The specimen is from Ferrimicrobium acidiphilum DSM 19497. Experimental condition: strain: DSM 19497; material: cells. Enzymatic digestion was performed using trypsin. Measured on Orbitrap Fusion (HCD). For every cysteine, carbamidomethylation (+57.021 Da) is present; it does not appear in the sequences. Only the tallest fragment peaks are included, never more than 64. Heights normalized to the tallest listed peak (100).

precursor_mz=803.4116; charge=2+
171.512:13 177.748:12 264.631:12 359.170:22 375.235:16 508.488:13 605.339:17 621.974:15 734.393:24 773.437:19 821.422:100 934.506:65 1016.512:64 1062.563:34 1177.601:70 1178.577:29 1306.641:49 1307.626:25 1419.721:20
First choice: VSLEDQLSEMVSLR
Match confidence: confident, 99%
Chemical formula: C67H116N18O25S; Precursor mass error: +0.4 ppm; Share of listed intensity explained: 64%; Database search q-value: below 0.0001; Protein: Putative oxidoreductase YdbC (ydbC2, A0A0D8FUD7); Protein positions: 137-150; Protein's organism: Ferrimicrobium acidiphilum; Order not shown by the fragments: V1-S2, M10-V11, S12-R14
Fragment matches: y3 +SLR at 375.235, y5 +MV at 605.339, y6 +E at 734.393, y7 +S at 821.422, y8 +L at 934.506, y9 +Q at 1062.563, y10 +D at 1177.601, y11 +E at 1306.641, y12 +L at 1419.721